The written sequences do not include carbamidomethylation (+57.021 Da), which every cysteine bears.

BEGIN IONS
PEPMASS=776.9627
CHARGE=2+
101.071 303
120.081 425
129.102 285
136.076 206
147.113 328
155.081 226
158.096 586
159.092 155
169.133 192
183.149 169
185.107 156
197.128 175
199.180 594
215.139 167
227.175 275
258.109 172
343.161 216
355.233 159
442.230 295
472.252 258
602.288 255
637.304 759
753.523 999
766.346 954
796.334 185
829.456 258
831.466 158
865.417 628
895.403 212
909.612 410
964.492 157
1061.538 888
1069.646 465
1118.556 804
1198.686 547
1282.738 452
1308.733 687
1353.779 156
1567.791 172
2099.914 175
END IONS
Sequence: LIQECGVPVILALK
Estimated confidence: 90%
Bonds covered: 6 of 13 | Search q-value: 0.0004 | Precursor neutral mass: 1551.911 Da
Peak assignments: 147.113 is y1, 753.523 is y7, 909.612 is y9, 1069.646 is y10, 1198.686 is y11, 227.175 is b2, 355.233 is b3, 129.102 is y1-H2O, 1308.733 is y12-H2O, 199.180 is a2, 101.071 is Q immonium

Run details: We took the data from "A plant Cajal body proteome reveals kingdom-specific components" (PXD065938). In terms of species, the sample is from Nicotiana benthamiana. Sample details: material: leaf nuclear fractions and isolated Cajal bodies; extract: fluorescence-activated sorted nuclei and particles, crosslink reversed; method: label-free, Orbitrap Exploris 480, top20 HCD; pooled peak list. Digestion of the proteins employed trypsin. Fragment m/z values are singly charged equivalents where a charge could be assigned, and as recorded otherwise.